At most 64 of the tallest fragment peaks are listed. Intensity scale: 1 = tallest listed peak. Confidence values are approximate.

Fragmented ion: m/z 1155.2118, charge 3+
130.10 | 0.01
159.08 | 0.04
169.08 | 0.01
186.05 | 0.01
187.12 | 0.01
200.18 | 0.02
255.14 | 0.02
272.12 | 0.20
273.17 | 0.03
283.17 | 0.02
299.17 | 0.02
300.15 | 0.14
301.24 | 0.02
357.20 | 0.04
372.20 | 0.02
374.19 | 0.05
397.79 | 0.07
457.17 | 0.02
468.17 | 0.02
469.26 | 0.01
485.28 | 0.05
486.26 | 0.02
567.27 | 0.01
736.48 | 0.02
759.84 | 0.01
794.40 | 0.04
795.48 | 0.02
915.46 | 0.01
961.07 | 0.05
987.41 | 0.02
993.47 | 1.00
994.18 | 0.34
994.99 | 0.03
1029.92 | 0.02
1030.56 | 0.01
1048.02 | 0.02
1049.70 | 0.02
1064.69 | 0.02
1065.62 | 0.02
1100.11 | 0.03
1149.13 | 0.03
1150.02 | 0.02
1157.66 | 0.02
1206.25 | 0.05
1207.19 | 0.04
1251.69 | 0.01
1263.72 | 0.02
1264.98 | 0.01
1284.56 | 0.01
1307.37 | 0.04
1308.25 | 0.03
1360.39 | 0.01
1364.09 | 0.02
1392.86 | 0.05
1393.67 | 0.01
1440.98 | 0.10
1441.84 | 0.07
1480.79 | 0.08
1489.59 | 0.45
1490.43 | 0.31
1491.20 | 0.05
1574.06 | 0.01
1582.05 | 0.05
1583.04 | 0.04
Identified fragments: 794.40 [y7], 397.79 [y7^2], 1157.66 [y22^2], 994.18 [y29^3], 300.15 [b2], 357.20 [b3], 485.28 [b4], 993.47 [y9-NH3], 468.17 [b4-NH3], 272.12 [a2], 486.26 [b4 iso1], 795.48 [y7 iso1]
Peptide: WIGQPPGLSDVLAGLELEDECAGCTDGTFRGTR (fairly confident, 90%)
Precursor error: -1.4 ppm | Intensity explained: 48% | Backbone bonds with an ion: 5 of 32 | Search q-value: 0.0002 | From protein: Ubiquitin carboxyl-terminal hydrolase CYLD (Cyld, Q80TQ2) | Position in protein: 486-518 | Organism: Mus musculus | Residues the ladder does not order: W1-I2, P5-V11, L12-D26, G27-R33

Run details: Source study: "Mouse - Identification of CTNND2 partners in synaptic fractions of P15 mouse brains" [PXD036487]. This one is from Mus musculus. Recorded for this sample: strain: Swiss; material: brain synaptic membrane fraction; time: postnatal day 15. Proteins were subjected to digestion with trypsin. Data were collected with HCD fragmentation on Orbitrap Fusion. Low-resolution MS/MS; allow 0.5 m/z on fragment masses.